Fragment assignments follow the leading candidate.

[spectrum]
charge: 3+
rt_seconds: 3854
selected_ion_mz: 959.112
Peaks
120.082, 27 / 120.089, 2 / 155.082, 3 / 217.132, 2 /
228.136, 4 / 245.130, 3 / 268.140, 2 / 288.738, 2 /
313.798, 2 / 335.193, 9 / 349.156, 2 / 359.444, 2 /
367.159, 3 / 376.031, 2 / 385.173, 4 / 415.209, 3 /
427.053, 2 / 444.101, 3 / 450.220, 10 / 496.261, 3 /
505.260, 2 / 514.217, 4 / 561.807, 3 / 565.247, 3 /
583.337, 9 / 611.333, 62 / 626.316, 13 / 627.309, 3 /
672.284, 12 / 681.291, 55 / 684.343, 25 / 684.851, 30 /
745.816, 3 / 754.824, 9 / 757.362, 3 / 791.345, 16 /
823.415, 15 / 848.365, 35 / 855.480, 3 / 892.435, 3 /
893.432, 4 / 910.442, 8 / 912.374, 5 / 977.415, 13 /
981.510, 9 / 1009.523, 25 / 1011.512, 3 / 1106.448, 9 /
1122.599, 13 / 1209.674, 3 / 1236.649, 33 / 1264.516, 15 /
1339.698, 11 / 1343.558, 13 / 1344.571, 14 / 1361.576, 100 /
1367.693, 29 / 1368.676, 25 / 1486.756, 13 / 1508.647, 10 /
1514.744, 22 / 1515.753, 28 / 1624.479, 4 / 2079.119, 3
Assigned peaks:
335.193,y(3) +STK
450.220,y(4) +D
565.247,y(5) +D
791.345,y(7) +PE
848.365,y(8) +G
977.415,y(9) +E
1106.448,y(10) +E
1264.516,y(12) +GT
1361.576,y(13) +P
681.291,y(13)++
1508.647,y(14) +F
754.824,y(14)++
268.140,b(2) +(-17.03)-QR
415.209,b(3) +F
611.333,b(5) +PV
823.415,b(7) +PD
910.442,b(8) +S
1009.523,b(9) +V
505.260,b(9)++
1122.599,b(10) +L
561.807,b(10)++
1236.649,b(11) +N
1367.693,b(12) +M
684.343,b(12)++
1514.744,b(13) +F
1343.558,y(13)-H2O
672.284,y(13)-H2O++
745.816,y(14)-H2O++
892.435,b(8)-H2O
496.261,b(9)-H2O++
583.337,a(5)
1486.756,a(13)
155.082,int. PG
217.132,int. FP-CO
228.136,int. LN
245.130,int. FP
385.173,int. PGTE
514.217,int. PGTEE
626.316,int. PDSVLN
120.082,immonium F
684.851,b(12)++ M+1
1344.571,y(13)-H2O M+1
1515.753,b(13) M+1
Peptide: (-17.03)-QRFPVPDSVLNMFPGTEEGPEDDSTK, secure, 99%
Modifications: cyclisation to pyroglutamate on the N-terminus; Calculated mass: 2874.3018 Da; Matched intensity: 88%; Backbone bonds with an ion: 18 of 25; Species: Homo sapiens

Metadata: The sample comes from Homo sapiens. Digestion was done with trypsin. Fragmentation | HCD.